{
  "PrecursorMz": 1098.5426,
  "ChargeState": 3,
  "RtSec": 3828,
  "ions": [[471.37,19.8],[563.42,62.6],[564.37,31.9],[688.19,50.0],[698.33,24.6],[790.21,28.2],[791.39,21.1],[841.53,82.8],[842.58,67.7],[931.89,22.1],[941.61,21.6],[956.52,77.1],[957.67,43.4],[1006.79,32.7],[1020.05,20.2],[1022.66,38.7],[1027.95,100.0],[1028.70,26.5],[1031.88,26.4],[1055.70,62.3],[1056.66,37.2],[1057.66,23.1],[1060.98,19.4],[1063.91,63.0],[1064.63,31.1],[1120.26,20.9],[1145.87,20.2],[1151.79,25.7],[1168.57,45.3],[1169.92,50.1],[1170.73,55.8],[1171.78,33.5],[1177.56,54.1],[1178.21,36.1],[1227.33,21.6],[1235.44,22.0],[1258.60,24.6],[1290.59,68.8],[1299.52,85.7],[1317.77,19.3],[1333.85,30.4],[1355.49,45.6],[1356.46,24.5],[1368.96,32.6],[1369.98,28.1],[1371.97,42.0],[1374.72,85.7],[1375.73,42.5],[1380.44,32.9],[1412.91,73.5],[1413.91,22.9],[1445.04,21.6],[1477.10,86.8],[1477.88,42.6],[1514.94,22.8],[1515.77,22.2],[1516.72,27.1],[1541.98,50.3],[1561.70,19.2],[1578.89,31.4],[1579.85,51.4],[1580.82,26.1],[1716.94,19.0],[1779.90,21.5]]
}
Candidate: NVKENIQDNISLFSLGM[Oxidation]GFDVDYDFLKR, probability 99%
Modified residues: oxidation on M17
Monoisotopic mass: 3292.6074 Da
Precursor error: -0.4 ppm
Share of listed intensity explained: 55%
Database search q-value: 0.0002
Protein: Inter-alpha-trypsin inhibitor heavy chain H2 (ITIH2, P19823)
Annotation:
1027.95 → y26(3+)
1477.10 → y25(2+)
1374.72 → y11
841.53 → y6
956.52 → y7
1063.91 → y18(2+)
563.42 → y4
1055.70 → y8
1170.73 → y9
1177.56 → y20(2+)
1169.92 → b21(2+)
688.19 → y11(2+)
1355.49 → y23(2+)
1168.57 → b10
957.67 → y7 13C
1375.73 → y11 13C
1056.66 → y8 13C
1171.78 → y9 13C
1368.96 → b12
1578.89 → y13
790.21 → y13(2+)
1369.98 → b12 13C
698.33 → b6
941.61 → b8
1227.33 → b22(2+)
1120.26 → b20(2+) or y19(2+)
1020.05 → y17(2+)
471.37 → b4 or b8(2+)
1060.98 → y27(3+)
1317.77 → y10
1561.70 → y13-NH3

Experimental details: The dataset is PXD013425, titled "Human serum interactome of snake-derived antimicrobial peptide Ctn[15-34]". Sample: Homo sapiens. Digested with trypsin. The fragmentation method was CID, and the measurements were made on LTQ Orbitrap Velos. Expect fragment mass errors of up to 0.5 m/z.